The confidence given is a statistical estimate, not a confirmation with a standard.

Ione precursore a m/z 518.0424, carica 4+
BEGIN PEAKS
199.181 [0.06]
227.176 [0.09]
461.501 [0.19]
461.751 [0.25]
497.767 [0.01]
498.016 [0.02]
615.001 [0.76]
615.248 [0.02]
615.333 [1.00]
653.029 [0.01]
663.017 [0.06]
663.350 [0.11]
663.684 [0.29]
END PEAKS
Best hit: ILPVQAIRPGYHYIC[Carbamidomethyl]LR
Estimated probability: 0.60
Competing matches: none of these (prob. 0.40)
Neutral mass: 2068.140 Da
Ion assignments:
m/z 615.001: y(15) 3+
m/z 461.501: y(15) 4+
m/z 227.176: b(2) +IL
m/z 199.181: a(2)
m/z 461.751: y(15) 4+ isotope
m/z 615.333: y(15) 3+ isotope

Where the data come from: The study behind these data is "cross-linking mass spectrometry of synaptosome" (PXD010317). Material from Mus musculus was analysed. Experimental condition: run type: fraction series; strain: C57BL/6; material: hippocampus; extract: synaptosome fraction; treatment: DSSO cross-linking; fraction: SCX fraction 19. The sample was digested using trypsin. The instrument in this experiment was LTQ Orbitrap Elite; ions were fragmented by CID.